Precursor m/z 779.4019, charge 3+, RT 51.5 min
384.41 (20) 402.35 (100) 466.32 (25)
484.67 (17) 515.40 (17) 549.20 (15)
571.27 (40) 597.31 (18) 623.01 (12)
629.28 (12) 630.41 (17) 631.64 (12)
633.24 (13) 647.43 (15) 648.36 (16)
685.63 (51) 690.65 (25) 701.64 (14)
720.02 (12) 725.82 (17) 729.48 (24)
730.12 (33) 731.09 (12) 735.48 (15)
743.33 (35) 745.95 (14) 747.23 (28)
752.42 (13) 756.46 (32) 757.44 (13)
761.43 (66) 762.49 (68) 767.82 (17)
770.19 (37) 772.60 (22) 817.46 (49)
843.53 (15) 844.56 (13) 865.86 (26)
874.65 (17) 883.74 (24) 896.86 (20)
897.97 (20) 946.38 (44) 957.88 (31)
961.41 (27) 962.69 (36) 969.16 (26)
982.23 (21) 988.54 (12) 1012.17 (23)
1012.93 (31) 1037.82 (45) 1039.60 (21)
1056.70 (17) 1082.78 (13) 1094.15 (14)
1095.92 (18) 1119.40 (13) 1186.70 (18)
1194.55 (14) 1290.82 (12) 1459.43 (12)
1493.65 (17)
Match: M[Oxidation]GAQILVESTSFVNSANPIVSR
Reliability: 90%
Modified residues: oxidation on M1 | Chemical formula: C100H166N28O34S | Calculated mass: 2335.1842 Da | Precursor mass error: -0.1 ppm | Share of listed intensity explained: 28% | Cleavages seen: 11 of 21 | Order taken from the database: M1-L6, E8-T10, S11-F12, P18-I19, S21-R22
Assignments:
  685.63 y6
  817.46 b16-H2O^2+
  1037.82 b20^2+
  571.27 y5
  756.46 y7
  690.65 b13^2+
  729.48 b7
  883.74 b17^2+
  1039.60 y10-NH3
  874.65 b17-H2O^2+
  630.41 b6
  1493.65 b14
  1056.70 y10
  843.53 y8
  757.44 y7 isotope
  1290.82 y12
  988.54 b19^2+

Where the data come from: Sample: Verticillium longisporum. Sample conditions: strain: Vl43; material: culture supernatant (exoproteome); medium: simulated xylem medium; time: 4 days in test medium after 4 days pre-culture. Peptides were produced with trypsin as the protease. The mass spectrometer used was LTQ Orbitrap Velos, with CID as the fragmentation method. Fragments were measured at unit resolution, so match them within 0.5 m/z.